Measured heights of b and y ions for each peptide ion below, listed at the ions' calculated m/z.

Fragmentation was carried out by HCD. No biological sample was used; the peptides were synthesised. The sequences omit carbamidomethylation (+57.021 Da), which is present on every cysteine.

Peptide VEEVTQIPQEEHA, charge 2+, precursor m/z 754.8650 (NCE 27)
227.114=4 (y2),229.118=26 (b2),356.156=3 (y3),358.161=36 (b3),457.229=10 (b4),485.199=4 (y4),526.754=1 (y9++),558.277=5 (b5),613.258=2 (y5),686.336=9 (b6)
710.310=100 (y6),799.420=10 (b7),823.394=20 (y7),951.453=7 (y8),1052.501=27 (y9),1151.569=7 (y10),1280.612=5 (y11)

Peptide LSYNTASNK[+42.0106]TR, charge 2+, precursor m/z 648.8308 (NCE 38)
175.119=38 (y1),201.123=25 (b2),276.167=22 (y2),446.272=19 (y3),560.315=31 (y4),647.347=100 (y5),718.384=94 (y6),819.432=74 (y7),933.475=71 (y8),1096.538=17 (y9)
1183.570=16 (y10)

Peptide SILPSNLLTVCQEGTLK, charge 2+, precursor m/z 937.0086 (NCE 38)
147.113=31 (y1),201.123=100 (b2),260.197=23 (y2),314.207=7 (b3),418.266=37 (y4),547.309=27 (y5),675.367=15 (y6),725.419=7 (b7),835.398=69 (y7),934.466=40 (y8)
1035.514=90 (y9),1148.598=49 (y10),1261.682=9 (y11),1462.757=8 (y13),1559.810=5 (y14)

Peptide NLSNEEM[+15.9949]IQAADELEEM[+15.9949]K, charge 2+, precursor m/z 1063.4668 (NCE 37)
147.113=25 (y1),228.134=100 (b2),294.148=81 (y2),315.166=20 (b3),423.191=50 (y3),429.209=12 (b4),552.233=51 (y4),558.252=24 (b5),665.317=38 (y5),687.294=18 (b6)
794.360=43 (y6),909.387=29 (y7),980.424=41 (y8),1051.461=37 (y9),1179.520=23 (y10),1292.604=12 (y11)

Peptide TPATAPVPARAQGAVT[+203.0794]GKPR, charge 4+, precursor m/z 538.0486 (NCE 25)
153.101=1 (y4+++),199.108=37 (b2),270.145=43 (b3),272.172=4 (y2),371.193=37 (b4),442.230=100 (b5),457.288=6 (y4),517.293=2 (b11++),539.282=4 (b6),569.988=15 (y15+++)
593.667=6 (y16+++),609.833=2 (b13++),627.350=4 (y17+++),638.351=9 (b7),645.352=14 (b14++),651.029=5 (y18+++),694.886=9 (b15++),756.418=23 (y13++),854.479=7 (y15++)